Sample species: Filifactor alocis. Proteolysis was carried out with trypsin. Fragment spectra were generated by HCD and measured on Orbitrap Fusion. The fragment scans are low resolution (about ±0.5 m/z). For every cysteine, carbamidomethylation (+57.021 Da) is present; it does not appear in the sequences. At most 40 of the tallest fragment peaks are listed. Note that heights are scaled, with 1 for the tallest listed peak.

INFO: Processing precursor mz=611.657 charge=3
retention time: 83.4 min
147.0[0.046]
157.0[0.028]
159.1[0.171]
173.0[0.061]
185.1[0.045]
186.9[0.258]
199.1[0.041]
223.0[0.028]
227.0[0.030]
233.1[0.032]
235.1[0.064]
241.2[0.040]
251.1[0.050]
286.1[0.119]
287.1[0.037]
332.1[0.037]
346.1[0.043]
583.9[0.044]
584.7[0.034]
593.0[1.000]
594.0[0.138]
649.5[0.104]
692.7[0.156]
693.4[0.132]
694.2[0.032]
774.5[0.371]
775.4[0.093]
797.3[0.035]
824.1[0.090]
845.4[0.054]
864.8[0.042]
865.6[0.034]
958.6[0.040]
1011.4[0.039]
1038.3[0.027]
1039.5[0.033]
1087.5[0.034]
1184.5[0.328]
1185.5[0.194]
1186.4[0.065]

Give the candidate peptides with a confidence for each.
DAVYSIPEIWRDQIK
Confidence in the match: 99%

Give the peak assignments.
147.0 y1+, 159.1 immonium W, 186.9 b2+, 286.1 b3+, 583.9 y9-H2O++, 593.0 y9++, 649.5 y10++, 692.7 y11++, 774.5 y12++, 824.1 y13++, 845.4 y6+, 958.6 y7+, 1087.5 y8+, 1184.5 y9+, 1185.5 y9+ isotope

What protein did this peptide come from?
N-acetyl-gamma-glutamyl-phosphate reductase (argC, D6GTX7), residues 129 to 143.